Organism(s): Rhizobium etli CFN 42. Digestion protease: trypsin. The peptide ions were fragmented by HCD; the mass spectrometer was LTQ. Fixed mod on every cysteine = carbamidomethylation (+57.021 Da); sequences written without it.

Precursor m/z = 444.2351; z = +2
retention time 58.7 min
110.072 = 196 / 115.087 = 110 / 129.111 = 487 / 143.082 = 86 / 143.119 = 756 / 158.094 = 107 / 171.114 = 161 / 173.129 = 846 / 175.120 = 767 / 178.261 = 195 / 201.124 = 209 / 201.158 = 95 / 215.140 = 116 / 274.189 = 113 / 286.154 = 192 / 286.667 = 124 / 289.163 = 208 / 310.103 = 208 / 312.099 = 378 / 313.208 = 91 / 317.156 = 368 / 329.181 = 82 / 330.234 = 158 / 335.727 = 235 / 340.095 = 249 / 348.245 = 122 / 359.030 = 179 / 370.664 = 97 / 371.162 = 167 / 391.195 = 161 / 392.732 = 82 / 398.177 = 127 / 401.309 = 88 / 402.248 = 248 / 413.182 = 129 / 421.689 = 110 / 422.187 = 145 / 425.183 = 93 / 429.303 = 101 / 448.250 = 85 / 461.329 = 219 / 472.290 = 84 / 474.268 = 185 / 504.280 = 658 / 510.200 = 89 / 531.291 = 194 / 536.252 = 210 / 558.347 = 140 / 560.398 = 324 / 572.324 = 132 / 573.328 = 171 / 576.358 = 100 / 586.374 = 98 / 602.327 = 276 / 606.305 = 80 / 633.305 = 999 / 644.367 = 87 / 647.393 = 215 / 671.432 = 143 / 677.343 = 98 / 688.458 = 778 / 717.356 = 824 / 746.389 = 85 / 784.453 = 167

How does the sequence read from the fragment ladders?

Precursor m/z 444.2351, charge 2+, neutral mass 886.456 Da.

Reading the y ions from the C-terminus, with water plus a proton (19.018) as the start:
y1 175.120: +156.102 = R
y? 289.163: +114.043 = a mass that would fit N, or G + G
y? 402.248: +113.085 = L/I
y? 531.291: +129.043 = E
y? 602.327: +71.036 = A
y? 717.356: +115.029 = D
Subtracting the last y ion from MH+: 170.11 = a gap that fits A + V, or G + L/I (order open)

Reading, N- to C-terminus: {170.11}DAEL{114.043}R (unresolved stretches are given as masses). Any L could be I.

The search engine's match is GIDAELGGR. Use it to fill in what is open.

170.11 Da is GI, whose residues add up to 170.106.
114.043 Da is GG, whose residues add up to 114.043.
The whole peptide comes to 886.451 Da, against 886.456 measured.

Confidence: secure
Peak identities: a2 (143.119), y1-NH3 (158.094), b2 (171.114), y1 (175.120), y3 (289.163), y4 (402.248), y5 (531.291), y6 (602.327), y7 (717.356)